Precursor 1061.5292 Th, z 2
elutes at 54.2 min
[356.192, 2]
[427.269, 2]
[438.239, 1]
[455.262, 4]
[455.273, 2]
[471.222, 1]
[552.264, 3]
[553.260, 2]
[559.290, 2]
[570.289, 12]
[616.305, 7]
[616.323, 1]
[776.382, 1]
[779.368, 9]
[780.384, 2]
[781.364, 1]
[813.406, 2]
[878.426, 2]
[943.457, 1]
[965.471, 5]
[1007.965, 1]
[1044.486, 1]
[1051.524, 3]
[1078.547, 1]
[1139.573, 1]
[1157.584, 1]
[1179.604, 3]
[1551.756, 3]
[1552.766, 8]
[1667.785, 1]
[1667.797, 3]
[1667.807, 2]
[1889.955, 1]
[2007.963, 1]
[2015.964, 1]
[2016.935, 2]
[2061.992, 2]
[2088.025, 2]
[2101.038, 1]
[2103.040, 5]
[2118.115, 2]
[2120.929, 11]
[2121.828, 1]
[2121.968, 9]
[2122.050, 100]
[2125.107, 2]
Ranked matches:
1) LGNAVDPFETLSVYGPDATR - 99%
Monoisotopic mass: 2121.0378 Da
Precursor mass error: +2.8 ppm
Matched intensity: 72%
Cleavages seen: 10 of 19
Source protein: Isoleucine--tRNA ligase (ileS, A0A3M7TE46)
Precursor neutral mass: 2121.044 Da
Fragment annotation:
b_4: 356.192
a_5: 427.269
b_5-NH3: 438.239
b_5: 455.262
b_6-NH3: 553.260
y_5: 559.290
b_6: 570.289
y_6: 616.305
y_7: 779.368
y_8: 878.426
b_9: 943.457
y_9: 965.471
b_10: 1044.486
y_10: 1078.547
b_11-H2O: 1139.573
b_11: 1157.584
y_11: 1179.604
y_14: 1552.766
y_15: 1667.797
prec: 2122.050

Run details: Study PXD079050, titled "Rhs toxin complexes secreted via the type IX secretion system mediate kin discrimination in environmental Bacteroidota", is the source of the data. Source organism: Chryseobacterium nematophagum. Recorded for this sample: material: culture supernatant (secreted proteins); time: overnight culture; extract: TCA precipitation. The peptides result from digestion with trypsin. Spectra were acquired on timsTOF HT.